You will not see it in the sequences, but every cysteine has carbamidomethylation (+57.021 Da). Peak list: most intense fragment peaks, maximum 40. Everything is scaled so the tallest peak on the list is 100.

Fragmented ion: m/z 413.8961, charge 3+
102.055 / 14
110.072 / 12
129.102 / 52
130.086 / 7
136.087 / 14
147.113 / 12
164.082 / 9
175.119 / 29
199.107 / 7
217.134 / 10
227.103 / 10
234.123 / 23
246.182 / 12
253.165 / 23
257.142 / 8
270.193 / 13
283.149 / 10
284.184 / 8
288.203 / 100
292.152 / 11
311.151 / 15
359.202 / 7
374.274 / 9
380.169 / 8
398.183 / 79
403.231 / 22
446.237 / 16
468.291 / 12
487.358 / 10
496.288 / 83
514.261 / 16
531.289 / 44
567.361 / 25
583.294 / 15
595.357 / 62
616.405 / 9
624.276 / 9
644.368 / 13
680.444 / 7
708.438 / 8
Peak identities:
147.11  y1 +K
246.18  y2 +V
374.27  y3 +K
487.36  y4 +L
616.41  y5 +E
164.08  b1 +(+26)-H
311.15  b2 +F
398.18  b3 +S
624.28  b5 +PE
129.10  y1-18
130.09  y1-17
380.17  b3-18
136.09  a1
102.06  imm. E
110.07  imm. H
Possible peptides:
  (+26)-HFSPEELKVK	0.80

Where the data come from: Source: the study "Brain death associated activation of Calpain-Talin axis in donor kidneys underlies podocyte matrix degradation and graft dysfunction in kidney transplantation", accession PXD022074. Taxon: Homo sapiens. Sample conditions: run type: fraction series; material: kidney cortex biopsy, pooled; fraction: gel slice 20. The protein sample was treated with trypsin for digestion. The mass spectrometer used for acquisition was Q Exactive HF.